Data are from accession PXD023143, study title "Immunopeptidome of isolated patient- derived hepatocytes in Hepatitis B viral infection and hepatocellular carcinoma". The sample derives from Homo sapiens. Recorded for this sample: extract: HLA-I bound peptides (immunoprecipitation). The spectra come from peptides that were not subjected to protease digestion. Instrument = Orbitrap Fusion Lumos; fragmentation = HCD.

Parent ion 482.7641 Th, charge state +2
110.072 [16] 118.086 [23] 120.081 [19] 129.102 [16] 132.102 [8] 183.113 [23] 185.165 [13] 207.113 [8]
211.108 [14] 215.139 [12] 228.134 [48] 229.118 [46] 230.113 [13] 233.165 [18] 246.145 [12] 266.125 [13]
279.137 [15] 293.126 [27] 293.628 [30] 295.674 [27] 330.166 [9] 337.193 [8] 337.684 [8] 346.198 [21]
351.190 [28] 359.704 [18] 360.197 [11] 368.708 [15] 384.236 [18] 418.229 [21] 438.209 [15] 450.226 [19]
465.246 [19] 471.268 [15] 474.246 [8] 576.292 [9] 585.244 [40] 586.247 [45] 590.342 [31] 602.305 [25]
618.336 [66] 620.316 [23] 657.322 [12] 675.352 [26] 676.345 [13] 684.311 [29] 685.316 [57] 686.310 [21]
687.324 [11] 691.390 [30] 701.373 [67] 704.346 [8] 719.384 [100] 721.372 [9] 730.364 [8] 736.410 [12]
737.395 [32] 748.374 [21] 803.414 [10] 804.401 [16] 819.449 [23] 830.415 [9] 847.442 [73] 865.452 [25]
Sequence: VQRSFTQV
Confidence: 99%
Mods: none
Chemical formula: C42H69N13O13
Precursor error: -0.1 ppm
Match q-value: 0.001
Protein match: Sterol regulatory element-binding protein 2 (SREBF2, Q12772)
Protein positions: 88-95
Precursor neutral mass: 963.514 Da
Order not fixed by the main ion series: none
Fragment ions:
118.086,y(1)
120.081,immonium F
211.108,b(2)-NH3
228.134,b(2)
229.118,y(2)-NH3
230.113,TQ internal
246.145,y(2)
330.166,y(3)-NH3
351.190,b(6)-H2O++
360.197,b(6)++
384.236,b(3)
471.268,b(4)
590.342,a(5)
618.336,b(5)
691.390,a(6)
701.373,b(6)-H2O
719.384,b(6)
737.395,y(6)
819.449,a(7)
830.415,b(7)-NH3
847.442,b(7)
865.452,y(7)